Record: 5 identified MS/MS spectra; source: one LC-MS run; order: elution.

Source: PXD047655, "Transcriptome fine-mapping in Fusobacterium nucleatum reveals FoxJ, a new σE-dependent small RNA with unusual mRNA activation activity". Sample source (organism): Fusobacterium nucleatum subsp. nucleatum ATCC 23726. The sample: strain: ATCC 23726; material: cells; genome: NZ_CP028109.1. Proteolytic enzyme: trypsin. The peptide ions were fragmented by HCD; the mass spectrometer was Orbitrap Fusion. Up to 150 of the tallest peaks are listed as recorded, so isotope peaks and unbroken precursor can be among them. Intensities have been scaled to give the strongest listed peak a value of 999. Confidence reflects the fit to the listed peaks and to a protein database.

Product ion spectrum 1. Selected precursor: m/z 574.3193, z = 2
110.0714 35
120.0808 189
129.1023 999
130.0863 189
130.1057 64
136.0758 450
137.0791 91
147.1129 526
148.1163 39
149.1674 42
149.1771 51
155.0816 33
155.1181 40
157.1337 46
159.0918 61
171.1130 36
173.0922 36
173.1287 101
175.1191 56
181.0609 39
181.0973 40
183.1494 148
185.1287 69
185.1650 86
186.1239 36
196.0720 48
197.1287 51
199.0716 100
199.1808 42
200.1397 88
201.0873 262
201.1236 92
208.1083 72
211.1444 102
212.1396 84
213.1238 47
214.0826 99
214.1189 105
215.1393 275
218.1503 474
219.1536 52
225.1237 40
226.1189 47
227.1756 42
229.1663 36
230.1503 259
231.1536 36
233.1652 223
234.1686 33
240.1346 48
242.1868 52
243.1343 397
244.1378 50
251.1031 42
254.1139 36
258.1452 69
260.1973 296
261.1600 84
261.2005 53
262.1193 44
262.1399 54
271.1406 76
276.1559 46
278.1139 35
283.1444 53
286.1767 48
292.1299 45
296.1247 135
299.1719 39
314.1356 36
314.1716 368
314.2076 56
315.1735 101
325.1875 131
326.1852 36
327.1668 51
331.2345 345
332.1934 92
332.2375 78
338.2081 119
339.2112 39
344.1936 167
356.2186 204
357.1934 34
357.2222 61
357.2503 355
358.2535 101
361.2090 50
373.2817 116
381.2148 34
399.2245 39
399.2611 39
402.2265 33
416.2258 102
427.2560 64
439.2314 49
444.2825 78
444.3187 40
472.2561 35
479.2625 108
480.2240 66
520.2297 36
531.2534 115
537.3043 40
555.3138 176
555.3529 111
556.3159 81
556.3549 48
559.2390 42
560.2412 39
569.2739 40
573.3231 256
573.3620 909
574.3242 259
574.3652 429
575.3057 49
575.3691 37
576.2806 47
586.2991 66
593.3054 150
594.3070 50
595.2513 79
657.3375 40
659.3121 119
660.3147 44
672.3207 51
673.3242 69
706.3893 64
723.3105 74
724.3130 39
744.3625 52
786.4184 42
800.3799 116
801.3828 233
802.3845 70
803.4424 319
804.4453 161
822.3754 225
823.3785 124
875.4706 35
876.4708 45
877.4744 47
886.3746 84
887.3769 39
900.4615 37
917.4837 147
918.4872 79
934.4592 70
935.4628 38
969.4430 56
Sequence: TKNPLNFNAK selected as M+1
Assignment confidence: 99%
Modified residues: none
Cleavages seen: 8 of 9
Stretches of unproven order: T1-K2
Peak labels: 120.0808 (imm(F)), 129.1023 (y1-H2O), 130.0863 (y1-NH3), 130.1057 (y1-H2O iso1), 147.1129 (y1), 148.1163 (y1 iso1), 200.1397 (y2-H2O), 201.1236 (y2-NH3), 212.1396 (b2-H2O), 213.1238 (b2-NH3), 218.1503 (y2), 219.1536 (y2 iso1), 230.1503 (b2), 231.1536 (b2 iso1), 325.1875 (NPL internal), 326.1852 (b3-H2O), 327.1668 (b3-NH3), 332.1934 (y3), 344.1936 (b3), 402.2265 (y7++), 439.2314 (NPLN internal), 472.2561 (PLNF internal), 479.2625 (y4), 537.3043 (b5-NH3), 576.2806 (y5-NH3), 586.2991 (PLNFN internal), 593.3054 (y5), 594.3070 (y5 iso1), 657.3375 (PLNFNA internal), 706.3893 (y6), 786.4184 (y7-NH3), 803.4424 (y7), 804.4453 (y7 iso1), 900.4615 (y8-NH3), 917.4837 (y8), 918.4872 (y8 iso1)

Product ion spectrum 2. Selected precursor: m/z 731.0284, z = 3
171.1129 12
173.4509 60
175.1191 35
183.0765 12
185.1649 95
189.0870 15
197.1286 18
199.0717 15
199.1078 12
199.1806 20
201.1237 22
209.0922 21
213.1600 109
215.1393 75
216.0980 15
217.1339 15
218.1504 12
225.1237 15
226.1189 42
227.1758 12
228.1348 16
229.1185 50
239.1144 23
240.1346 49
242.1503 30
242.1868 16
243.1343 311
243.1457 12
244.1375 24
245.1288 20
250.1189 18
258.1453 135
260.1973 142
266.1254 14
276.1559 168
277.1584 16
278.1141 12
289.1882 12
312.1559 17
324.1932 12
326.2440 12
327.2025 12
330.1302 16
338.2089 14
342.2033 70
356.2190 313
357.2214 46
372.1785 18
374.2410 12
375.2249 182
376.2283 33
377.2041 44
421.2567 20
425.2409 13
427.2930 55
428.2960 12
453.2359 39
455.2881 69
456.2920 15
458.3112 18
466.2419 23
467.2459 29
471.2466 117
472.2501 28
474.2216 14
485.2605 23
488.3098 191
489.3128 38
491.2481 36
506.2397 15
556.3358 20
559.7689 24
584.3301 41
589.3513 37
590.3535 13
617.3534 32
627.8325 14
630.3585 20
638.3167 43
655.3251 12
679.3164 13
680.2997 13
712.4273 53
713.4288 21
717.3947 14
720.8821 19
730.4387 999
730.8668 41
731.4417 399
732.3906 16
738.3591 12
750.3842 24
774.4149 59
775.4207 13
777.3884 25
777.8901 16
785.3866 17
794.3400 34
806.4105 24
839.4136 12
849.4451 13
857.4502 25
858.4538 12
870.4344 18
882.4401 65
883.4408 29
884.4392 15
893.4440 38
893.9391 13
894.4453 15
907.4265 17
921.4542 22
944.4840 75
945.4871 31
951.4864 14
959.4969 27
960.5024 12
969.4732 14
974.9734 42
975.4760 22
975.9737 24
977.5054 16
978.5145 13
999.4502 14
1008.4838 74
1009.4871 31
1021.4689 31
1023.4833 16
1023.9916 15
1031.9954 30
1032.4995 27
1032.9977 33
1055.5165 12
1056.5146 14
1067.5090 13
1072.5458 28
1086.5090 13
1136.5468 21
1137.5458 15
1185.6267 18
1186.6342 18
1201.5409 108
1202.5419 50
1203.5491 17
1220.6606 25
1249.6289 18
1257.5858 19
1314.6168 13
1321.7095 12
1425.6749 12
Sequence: KNYGTDK[Methyl]LNSSSPFFNTEK
Assignment confidence: 85%
Modified residues: methylation on K7
Precursor error: +1.9 ppm
Cleavages seen: 13 of 18
Stretches of unproven order: G4-D6, K7-L8, N9-S10, E18-K19
Peak labels: 226.1189 (b2-NH3), 243.1457 (b2), 258.1453 (y2-H2O), 276.1559 (y2), 277.1584 (y2 iso1), 377.2041 (y3), 474.2216 (y4-NH3), 491.2481 (y4), 638.3167 (y5), 655.3251 (b12++), 679.3164 (b6), 777.3884 (b14++), 777.8901 (b14++ iso1), 785.3866 (y6), 882.4401 (y7), 883.4408 (y7 iso1), 884.4392 (y7 iso2), 893.4440 (y16++), 893.9391 (y16++ iso1), 894.4453 (y16++ iso2), 969.4732 (y8), 974.9734 (y17++), 975.4760 (y17++ iso1), 975.9737 (y17++ iso2), 1023.4833 (y18-NH3++), 1023.9916 (y18-NH3++ iso1), 1031.9954 (y18++), 1032.4995 (y18++ iso1), 1032.9977 (y18++ iso2), 1056.5146 (y9), 1257.5858 (y11)

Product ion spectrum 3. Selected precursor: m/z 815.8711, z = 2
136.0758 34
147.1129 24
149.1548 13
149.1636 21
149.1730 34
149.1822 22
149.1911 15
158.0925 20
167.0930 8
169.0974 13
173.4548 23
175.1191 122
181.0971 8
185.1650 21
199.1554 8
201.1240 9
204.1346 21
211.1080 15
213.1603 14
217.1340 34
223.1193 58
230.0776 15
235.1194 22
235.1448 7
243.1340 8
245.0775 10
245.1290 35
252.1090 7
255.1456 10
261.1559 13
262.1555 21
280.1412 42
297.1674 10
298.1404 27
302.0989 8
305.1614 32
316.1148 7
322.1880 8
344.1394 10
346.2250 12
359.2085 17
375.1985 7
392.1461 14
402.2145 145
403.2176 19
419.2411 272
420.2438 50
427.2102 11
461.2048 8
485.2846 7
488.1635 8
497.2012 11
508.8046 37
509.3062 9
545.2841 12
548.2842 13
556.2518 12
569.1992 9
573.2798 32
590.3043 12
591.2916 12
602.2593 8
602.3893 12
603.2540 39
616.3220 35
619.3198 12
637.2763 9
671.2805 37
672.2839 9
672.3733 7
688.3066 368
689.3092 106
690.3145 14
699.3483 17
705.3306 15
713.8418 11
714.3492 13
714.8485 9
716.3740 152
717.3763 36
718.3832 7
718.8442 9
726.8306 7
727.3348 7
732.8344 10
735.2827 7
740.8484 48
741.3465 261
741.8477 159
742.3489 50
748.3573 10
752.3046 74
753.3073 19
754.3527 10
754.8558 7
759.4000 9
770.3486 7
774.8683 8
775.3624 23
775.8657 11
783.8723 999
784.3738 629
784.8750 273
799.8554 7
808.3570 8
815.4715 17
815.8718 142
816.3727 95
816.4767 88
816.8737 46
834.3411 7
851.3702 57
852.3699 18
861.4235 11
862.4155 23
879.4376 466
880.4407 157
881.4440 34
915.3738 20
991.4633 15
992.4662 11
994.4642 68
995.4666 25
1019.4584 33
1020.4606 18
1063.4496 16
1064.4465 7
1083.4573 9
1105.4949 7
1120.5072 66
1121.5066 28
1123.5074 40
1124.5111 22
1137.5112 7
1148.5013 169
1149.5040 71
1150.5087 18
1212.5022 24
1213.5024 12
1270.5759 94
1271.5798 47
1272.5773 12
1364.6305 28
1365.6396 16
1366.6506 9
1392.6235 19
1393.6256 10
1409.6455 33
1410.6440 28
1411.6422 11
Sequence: [Carbamidomethyl]-M[Oxidation]RFEDYPAEPFR
Assignment confidence: 90%
Modified residues: carbamidomethylation on the N-terminus and oxidation on M1
Precursor error: +1.9 ppm
Cleavages seen: 11 of 11
Stretches of unproven order: none
Peak labels: 136.0758 (imm(Y)), 158.0925 (y1-NH3), 175.1191 (y1), 297.1674 (b2-CH4SO), 298.1404 (PAE internal), 305.1614 (y2-NH3), 322.1880 (y2), 344.1394 (b2-NH3), 392.1461 (FED internal), 402.2145 (y3-NH3), 403.2176 (y3-NH3 iso1), 419.2411 (y3), 420.2438 (y3 iso1), 461.2048 (YPAE internal), 548.2842 (y4), 573.2798 (b4-CH4SO), 619.3198 (y5), 637.2763 (b4), 688.3066 (b5-CH4SO), 689.3092 (b5-CH4SO iso1), 690.3145 (b5-CH4SO iso2), 699.3483 (y6-NH3), 705.3306 (y11-NH3++), 713.8418 (y11++), 714.3492 (y11++ iso1), 714.8485 (y11++ iso2), 716.3740 (y6), 717.3763 (y6 iso1), 718.3832 (y6 iso2), 735.2827 (b5-NH3), 752.3046 (b5), 753.3073 (b5 iso1), 783.8723 (precursor-CH4SO++), 784.3738 (precursor-CH4SO++ iso1), 784.8750 (precursor-CH4SO++ iso2), 815.8718 (precursor++), 816.3727 (precursor++ iso1), 816.8737 (precursor++ iso2), 851.3702 (b6-CH4SO), 852.3699 (b6-CH4SO iso1), 861.4235 (y7-H2O), 862.4155 (y7-NH3), 879.4376 (y7), 880.4407 (y7 iso1), 881.4440 (y7 iso2), 915.3738 (b6), 994.4642 (y8), 995.4666 (y8 iso1), 1019.4584 (b8-CH4SO), 1020.4606 (b8-CH4SO iso1), 1083.4573 (b8), 1105.4949 (y9-H2O), 1123.5074 (y9), 1124.5111 (y9 iso1), 1148.5013 (b9-CH4SO), 1149.5040 (b9-CH4SO iso1), 1150.5087 (b9-CH4SO iso2), 1212.5022 (b9), 1213.5024 (b9 iso1), 1270.5759 (y10), 1271.5798 (y10 iso1), 1272.5773 (y10 iso2), 1392.6235 (b11-CH4SO), 1393.6256 (b11-CH4SO iso1), 1409.6455 (y11-NH3), 1410.6440 (y11-NH3 iso1), 1411.6422 (y11-NH3 iso2)

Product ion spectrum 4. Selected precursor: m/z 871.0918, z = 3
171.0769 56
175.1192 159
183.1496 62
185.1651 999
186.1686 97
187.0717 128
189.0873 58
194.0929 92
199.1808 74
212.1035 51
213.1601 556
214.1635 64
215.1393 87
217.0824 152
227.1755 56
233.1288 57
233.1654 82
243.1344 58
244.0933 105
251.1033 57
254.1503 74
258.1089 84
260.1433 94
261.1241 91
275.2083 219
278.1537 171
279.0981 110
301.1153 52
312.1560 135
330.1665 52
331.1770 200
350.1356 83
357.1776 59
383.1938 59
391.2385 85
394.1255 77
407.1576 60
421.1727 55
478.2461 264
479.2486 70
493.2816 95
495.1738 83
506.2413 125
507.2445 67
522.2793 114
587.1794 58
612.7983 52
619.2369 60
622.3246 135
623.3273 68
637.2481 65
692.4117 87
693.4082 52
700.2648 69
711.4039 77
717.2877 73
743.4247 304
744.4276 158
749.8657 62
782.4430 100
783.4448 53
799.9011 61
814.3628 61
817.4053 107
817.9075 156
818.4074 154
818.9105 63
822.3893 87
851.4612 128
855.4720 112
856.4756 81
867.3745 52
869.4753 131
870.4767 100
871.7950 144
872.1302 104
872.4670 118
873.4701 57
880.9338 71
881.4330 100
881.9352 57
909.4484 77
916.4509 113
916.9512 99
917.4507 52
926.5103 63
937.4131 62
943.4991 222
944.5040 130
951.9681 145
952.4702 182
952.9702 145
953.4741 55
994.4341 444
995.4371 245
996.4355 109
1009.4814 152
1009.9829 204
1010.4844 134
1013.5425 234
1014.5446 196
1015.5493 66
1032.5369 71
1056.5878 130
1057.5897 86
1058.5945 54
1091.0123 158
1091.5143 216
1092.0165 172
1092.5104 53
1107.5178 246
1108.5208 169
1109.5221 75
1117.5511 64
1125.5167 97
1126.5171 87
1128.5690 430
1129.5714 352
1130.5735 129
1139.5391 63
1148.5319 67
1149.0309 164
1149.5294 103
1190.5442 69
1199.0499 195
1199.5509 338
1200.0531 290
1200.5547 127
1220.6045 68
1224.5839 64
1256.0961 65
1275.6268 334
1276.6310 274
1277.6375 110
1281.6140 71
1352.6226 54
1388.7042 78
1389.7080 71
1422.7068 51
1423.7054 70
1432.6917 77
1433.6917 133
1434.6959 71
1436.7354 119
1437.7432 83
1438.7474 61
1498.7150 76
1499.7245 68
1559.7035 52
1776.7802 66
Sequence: VLTDYDAAYVFTRDELDESMKK selected as M+2
Assignment confidence: 99%
Modified residues: none
Cleavages seen: 11 of 21
Stretches of unproven order: V1-L2, Y9-V10, F11-D17, S19-M20
Peak labels: 185.1651 (a2), 186.1686 (a2 iso1), 213.1601 (b2), 214.1635 (b2 iso1), 258.1089 (DAA internal), 275.2083 (y2), 312.1560 (LTD-H2O internal), 330.1665 (LTD internal), 350.1356 (YDA internal), 394.1255 (DYD internal), 421.1727 (YDAA internal), 493.2816 (y4), 495.1738 (TDYD internal), 622.3246 (y5), 623.3273 (y5 iso1), 749.8657 (y12++), 880.9338 (y14++), 881.4330 (y14++ iso1), 881.9352 (y14++ iso2), 916.4509 (y15++), 916.9512 (y15++ iso1), 917.4507 (y15++ iso2), 951.9681 (y16++), 952.4702 (y16++ iso1), 952.9702 (y16++ iso2), 953.4741 (y16++ iso3), 1009.4814 (y17++), 1009.9829 (y17++ iso1), 1010.4844 (y17++ iso2), 1091.0123 (y18++), 1091.5143 (y18++ iso1), 1092.0165 (y18++ iso2), 1092.5104 (y18++ iso3), 1148.5319 (y19++), 1149.0309 (y19++ iso1), 1149.5294 (y19++ iso2), 1190.5442 (y20-NH3++), 1199.0499 (y20++), 1199.5509 (y20++ iso1), 1200.0531 (y20++ iso2), 1200.5547 (y20++ iso3), 1498.7150 (y12), 1499.7245 (y12 iso1)

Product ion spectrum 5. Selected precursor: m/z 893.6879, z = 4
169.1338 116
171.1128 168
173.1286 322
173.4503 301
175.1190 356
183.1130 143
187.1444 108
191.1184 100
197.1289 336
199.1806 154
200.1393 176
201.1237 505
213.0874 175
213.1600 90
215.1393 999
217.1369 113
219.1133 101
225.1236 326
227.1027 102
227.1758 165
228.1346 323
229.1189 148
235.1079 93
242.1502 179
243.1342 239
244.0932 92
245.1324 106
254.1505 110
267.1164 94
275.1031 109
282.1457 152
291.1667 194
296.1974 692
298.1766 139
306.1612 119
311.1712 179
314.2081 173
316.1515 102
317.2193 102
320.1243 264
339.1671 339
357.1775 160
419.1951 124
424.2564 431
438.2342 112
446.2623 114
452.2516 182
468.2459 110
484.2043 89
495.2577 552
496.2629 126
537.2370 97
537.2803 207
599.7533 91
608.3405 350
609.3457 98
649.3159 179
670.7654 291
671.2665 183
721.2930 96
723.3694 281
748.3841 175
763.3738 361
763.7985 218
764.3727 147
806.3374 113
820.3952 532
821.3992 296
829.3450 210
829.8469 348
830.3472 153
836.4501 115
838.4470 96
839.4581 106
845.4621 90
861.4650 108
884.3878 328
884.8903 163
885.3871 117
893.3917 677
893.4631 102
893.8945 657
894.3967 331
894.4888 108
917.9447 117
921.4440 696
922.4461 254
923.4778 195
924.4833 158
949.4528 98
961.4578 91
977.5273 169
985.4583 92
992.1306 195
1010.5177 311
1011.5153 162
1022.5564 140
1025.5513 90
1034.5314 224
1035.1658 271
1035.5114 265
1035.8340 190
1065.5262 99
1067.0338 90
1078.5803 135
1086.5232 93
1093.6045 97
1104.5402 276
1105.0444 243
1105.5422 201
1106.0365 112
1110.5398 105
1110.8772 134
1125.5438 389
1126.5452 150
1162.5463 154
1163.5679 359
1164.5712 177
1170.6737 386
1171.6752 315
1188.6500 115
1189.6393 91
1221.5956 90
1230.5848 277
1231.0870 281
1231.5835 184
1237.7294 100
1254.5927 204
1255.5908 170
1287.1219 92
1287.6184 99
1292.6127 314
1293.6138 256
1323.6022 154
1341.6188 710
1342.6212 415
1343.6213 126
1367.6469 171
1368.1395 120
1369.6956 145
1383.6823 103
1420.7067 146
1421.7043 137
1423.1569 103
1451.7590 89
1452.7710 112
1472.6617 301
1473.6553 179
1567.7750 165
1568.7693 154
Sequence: ELGGILQQC[Carbamidomethyl]IHN[Deamidated]GFGLHEFKEELTGPEYAQR
Assignment confidence: 95%
Modified residues: carbamidomethylation on C9 and deamidation on N12
Precursor error: +0.7 ppm
Cleavages seen: 16 of 30
Stretches of unproven order: E1-L2, I5-Q8, H11-N12, G13-E18, P26-E27, Y28-Q30
Peak labels: 175.1190 (y1), 215.1393 (a2), 225.1236 (b2-H2O), 228.1346 (LGG internal), 243.1342 (b2), 282.1457 (b3-H2O), 320.1243 (N[Deamidated]GF internal), 339.1671 (b4-H2O), 357.1775 (b4), 452.2516 (b5-H2O), 537.2803 (y4), 763.3738 (y6), 764.3727 (y6 iso1), 820.3952 (y7), 821.3992 (y7 iso1), 839.4581 (b8), 921.4440 (y8), 922.4461 (y8 iso1), 1034.5314 (y9), 1067.0338 (y18-H2O++), 1104.5402 (y19++), 1105.0444 (y19++ iso1), 1105.5422 (y19++ iso2), 1106.0365 (y19++ iso3), 1110.5398 (y29+++), 1110.8772 (y29+++ iso1), 1163.5679 (y10), 1164.5712 (y10 iso1), 1230.5848 (y21++), 1231.0870 (y21++ iso1), 1231.5835 (y21++ iso2), 1287.1219 (y22++), 1287.6184 (y22++ iso1), 1292.6127 (y11), 1293.6138 (y11 iso1), 1420.7067 (y12), 1421.7043 (y12 iso1), 1567.7750 (y13), 1568.7693 (y13 iso1)